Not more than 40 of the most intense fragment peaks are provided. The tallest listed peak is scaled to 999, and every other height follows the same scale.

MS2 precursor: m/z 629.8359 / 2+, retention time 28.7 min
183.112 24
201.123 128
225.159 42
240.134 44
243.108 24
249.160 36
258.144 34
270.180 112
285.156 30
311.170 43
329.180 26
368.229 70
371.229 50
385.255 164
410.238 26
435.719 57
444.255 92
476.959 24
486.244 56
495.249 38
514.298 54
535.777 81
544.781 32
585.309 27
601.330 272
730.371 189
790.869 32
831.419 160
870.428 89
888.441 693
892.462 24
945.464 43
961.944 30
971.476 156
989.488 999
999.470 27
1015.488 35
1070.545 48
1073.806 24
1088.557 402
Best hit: AVVTGTESEPLR 99%
Modifications: none
Calculated monoisotopic mass: 1257.6565 Da
Backbone bonds with an ion: 8 of 11
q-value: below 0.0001
Protein's organism: Chaetomium thermophilum
Peak labels: [(385.255, "y3"), (514.298, "y4"), (601.330, "y5"), (730.371, "y6"), (831.419, "y7"), (888.441, "y8"), (989.488, "y9"), (495.249, "y9 2+"), (1088.557, "y10"), (544.781, "y10 2+"), (270.180, "b3"), (371.229, "b4"), (368.229, "y3-NH3"), (870.428, "y8-H2O"), (435.719, "y8-H2O 2+"), (486.244, "y9-H2O 2+"), (1070.545, "y10-H2O"), (535.777, "y10-H2O 2+"), (585.309, "y11-H2O 2+"), (410.238, "b5-H2O"), (183.112, "internal VT-H2O"), (201.123, "internal VT"), (240.134, "internal VTG-H2O"), (258.144, "internal VTG")]

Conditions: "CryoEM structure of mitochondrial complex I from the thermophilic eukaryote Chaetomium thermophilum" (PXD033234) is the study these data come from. The sample is from Thermochaetoides thermophila. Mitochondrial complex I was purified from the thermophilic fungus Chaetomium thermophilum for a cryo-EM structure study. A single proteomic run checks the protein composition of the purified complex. The sample: material: purified mitochondrial complex I. The peptides come from proteins digested with trypsin. Fragmentation was carried out by HCD, with Orbitrap Fusion Lumos as the instrument.